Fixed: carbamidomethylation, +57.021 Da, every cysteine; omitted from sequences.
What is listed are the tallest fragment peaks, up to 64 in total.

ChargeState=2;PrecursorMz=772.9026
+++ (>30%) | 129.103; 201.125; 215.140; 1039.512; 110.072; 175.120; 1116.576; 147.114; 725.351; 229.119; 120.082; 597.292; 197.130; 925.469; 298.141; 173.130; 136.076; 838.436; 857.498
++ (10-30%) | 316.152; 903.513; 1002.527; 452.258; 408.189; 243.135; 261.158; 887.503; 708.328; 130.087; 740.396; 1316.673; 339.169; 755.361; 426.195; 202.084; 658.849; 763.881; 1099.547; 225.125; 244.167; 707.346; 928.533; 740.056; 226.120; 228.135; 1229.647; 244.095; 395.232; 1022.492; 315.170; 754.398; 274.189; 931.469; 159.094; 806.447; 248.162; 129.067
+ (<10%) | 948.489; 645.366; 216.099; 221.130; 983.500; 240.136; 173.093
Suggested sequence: DLSLNDLEQQKNK
Confidence in the match: almost certain, 99%
Intensity explained: 34% | Backbone bonds with an ion: 8 of 12 | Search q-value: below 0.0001 | From protein: Isoform 3 of Dystonin (DST, Q03001-3) | Protein's organism: Homo sapiens | Precursor neutral mass: 1543.791 Da
Peak annotations: 129.103 -> y1-H2O; 130.087 -> y1-NH3; 147.114 -> y1; 201.125 -> a2; 229.119 -> b2; 261.158 -> y2; 298.141 -> b3-H2O; 315.170 -> internal SLN; 316.152 -> b3; 645.366 -> y5; 658.849 -> y11++; 887.503 -> y7; 1002.527 -> y8; 1099.547 -> y9-NH3; 1116.576 -> y9; 1229.647 -> y10; 1316.673 -> y11

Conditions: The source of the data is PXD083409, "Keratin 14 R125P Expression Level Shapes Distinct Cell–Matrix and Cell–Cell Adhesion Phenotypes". Biological source: Homo sapiens. The digesting enzyme was trypsin. For these measurements the instrument was Q Exactive HF.